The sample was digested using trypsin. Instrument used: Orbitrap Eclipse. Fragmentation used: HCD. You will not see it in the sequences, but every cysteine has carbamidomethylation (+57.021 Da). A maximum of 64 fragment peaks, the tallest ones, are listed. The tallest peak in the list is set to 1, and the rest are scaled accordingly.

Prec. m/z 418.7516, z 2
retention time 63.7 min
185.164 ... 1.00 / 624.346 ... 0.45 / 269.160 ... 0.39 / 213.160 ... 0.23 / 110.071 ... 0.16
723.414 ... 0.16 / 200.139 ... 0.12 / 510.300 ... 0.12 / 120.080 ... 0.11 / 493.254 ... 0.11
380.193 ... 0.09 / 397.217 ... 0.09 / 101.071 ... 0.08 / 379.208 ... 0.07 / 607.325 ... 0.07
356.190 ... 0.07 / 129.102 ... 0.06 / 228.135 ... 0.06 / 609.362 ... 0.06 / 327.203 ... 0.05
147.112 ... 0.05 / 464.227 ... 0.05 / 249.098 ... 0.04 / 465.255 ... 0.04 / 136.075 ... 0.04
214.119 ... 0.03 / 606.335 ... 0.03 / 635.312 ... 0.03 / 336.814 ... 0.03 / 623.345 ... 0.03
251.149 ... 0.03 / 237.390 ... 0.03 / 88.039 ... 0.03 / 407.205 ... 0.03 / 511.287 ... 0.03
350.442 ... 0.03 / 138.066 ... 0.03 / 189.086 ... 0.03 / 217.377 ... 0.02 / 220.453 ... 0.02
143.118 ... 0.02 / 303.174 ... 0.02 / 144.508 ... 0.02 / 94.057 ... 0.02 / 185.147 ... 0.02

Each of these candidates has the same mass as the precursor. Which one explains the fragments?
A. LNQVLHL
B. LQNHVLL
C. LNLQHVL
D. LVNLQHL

Candidate D. Matching b and y ions: 5 for A, 3 for B, 4 for C and 7 for D.

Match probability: 99%
What each peak is: 185.164 = a2+; 624.346 = y5+; 269.160 = y2+; 213.160 = b2+; 110.071 = Imm-H; 723.414 = y6+; 200.139 = int. NL-CO; 510.300 = y4+; 493.254 = int. NLQH; 380.193 = y3-NH3+; 397.217 = y3+; 101.071 = Imm-Q; 379.208 = y3-H2O+; 607.325 = y5-NH3+; 356.190 = int. NLQ; 228.135 = int. NL; 327.203 = b3+; 214.119 = int. VN; 251.149 = y2-H2O+